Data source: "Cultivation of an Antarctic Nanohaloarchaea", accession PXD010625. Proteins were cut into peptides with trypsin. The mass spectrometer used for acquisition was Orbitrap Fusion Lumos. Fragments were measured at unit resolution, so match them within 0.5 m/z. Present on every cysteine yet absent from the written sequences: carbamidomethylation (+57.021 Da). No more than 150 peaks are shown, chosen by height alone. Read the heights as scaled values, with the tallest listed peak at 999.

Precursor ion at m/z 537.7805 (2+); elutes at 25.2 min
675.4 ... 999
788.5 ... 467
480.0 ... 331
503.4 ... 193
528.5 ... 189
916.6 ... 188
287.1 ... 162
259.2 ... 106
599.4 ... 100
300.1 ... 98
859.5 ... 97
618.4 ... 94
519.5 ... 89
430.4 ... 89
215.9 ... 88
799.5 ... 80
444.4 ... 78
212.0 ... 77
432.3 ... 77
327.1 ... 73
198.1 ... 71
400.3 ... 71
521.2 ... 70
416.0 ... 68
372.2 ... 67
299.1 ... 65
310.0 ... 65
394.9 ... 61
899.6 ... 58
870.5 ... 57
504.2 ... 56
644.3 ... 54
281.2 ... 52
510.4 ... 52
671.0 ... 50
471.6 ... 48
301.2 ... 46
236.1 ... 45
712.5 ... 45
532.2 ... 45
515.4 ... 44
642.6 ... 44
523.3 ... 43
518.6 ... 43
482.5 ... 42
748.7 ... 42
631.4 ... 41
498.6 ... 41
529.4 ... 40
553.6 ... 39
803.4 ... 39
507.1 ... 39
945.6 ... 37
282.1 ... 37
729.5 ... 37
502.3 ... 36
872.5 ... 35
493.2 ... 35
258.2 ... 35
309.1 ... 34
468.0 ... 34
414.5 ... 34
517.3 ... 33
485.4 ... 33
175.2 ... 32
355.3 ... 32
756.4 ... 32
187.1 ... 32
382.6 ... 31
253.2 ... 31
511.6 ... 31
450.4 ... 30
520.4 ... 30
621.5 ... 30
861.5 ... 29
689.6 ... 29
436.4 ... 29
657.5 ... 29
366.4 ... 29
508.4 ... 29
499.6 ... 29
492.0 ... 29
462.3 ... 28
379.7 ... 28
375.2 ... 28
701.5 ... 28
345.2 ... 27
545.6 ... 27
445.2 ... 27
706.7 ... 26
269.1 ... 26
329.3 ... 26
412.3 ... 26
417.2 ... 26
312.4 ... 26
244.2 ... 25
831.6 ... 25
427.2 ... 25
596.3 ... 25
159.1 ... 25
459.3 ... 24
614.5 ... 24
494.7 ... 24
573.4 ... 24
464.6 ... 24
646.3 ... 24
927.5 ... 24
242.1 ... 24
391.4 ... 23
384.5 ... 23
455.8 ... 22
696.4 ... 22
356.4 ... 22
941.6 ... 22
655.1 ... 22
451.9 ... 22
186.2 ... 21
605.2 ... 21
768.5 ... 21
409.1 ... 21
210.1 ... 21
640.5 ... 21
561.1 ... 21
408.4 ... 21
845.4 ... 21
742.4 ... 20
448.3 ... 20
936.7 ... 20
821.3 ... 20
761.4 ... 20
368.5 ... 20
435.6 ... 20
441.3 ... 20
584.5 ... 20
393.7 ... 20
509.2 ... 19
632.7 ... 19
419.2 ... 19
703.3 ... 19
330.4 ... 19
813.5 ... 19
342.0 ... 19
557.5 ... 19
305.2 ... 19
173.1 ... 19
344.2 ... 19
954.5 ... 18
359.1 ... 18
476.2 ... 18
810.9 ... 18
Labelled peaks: 675.4 -> y7, 788.5 -> y8, 503.4 -> y5, 916.6 -> y10, 287.1 -> b4, 259.2 -> a4, 859.5 -> y9, 618.4 -> y6, 430.4 -> y9^2, 432.3 -> y4, 198.1 -> b3-H2O, 400.3 -> b5, 372.2 -> a5, 504.2 -> y5 iso1, 175.2 -> y1, 375.2 -> y3, 159.1 -> b2
What it could be: {"ASGAIGDAGSLR": 0.99}
Elemental formula: C43H75N15O17; Calculated mass: 1073.5465 Da; Share of listed intensity explained: 36%